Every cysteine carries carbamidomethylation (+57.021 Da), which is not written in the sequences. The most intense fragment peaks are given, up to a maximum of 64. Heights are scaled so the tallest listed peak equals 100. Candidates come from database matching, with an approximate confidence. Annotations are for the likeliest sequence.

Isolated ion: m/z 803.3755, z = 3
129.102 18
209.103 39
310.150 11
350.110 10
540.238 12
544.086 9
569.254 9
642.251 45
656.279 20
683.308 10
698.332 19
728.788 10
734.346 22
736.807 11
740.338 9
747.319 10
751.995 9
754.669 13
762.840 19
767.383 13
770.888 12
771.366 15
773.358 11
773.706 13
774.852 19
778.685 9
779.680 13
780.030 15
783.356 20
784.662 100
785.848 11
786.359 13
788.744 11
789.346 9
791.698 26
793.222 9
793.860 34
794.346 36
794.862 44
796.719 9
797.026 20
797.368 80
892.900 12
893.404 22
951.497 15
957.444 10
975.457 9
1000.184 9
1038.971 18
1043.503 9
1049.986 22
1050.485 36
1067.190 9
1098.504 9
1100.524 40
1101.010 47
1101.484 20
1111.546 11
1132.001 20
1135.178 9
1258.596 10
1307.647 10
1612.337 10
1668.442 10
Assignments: 797.37 precursor-H2O 3+; 1100.52 y(18) 2+; 209.10 b(2); 1050.49 y(17) 2+ iso1; 893.40 y(14) 2+ iso1; 1049.99 y(17) 2+; 762.84 y(12) 2+; 129.10 y(1)-H2O; 892.90 y(14) 2+; 310.15 b(3); 683.31 b(12) 2+; 1043.50 y(8)
Candidates, best first:
1) AHTGEKPYPCSHCGKAFFWK	fairly high, 90%
Modified residues: only the fixed ones; Elemental formula: C110H154N30O28S2; Precursor error: +2.3 ppm; Measured neutral mass: 2407.105 Da; Order taken from the database: A1-H2, G4-K6, P7-Y8, P9-H12, C13-K20

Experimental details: Recorded for this sample: run type: standard. Tandem mass spectra were obtained by HCD. The sample consists of synthetic peptides.